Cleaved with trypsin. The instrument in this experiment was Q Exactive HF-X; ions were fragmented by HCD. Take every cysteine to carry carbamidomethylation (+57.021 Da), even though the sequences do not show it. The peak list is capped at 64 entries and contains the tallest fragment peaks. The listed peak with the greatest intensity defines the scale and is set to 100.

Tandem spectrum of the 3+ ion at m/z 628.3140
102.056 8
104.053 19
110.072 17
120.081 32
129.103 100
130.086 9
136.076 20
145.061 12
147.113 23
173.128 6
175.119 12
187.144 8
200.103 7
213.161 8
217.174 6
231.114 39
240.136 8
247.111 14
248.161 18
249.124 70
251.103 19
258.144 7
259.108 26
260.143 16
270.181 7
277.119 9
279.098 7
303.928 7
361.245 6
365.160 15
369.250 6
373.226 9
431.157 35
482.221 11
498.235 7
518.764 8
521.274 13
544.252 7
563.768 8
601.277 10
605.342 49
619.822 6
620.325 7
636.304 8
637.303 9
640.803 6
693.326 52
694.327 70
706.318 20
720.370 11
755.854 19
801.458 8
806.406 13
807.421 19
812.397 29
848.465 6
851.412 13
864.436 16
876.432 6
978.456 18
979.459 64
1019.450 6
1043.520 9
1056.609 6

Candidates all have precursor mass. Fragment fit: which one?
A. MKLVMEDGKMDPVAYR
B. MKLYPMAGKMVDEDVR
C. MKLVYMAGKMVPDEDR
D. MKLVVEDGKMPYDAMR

A
In terms of matched b and y ions, the counts are 12 for A, 6 for B, 7 for C and 7 for D.

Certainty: confident, 99%
Peak identities: 175.12 = y1 | 605.34 = y5 | 720.37 = y6 | 851.41 = y7 | 518.76 = y9 2+ | 640.80 = y11 2+ | 706.32 = y12 2+ | 755.85 = y13 2+ | 812.40 = y14 2+ | 876.43 = y15 2+ | 260.14 = b2 | 373.23 = b3 | 102.06 = immonium E | 104.05 = immonium M | 136.08 = immonium Y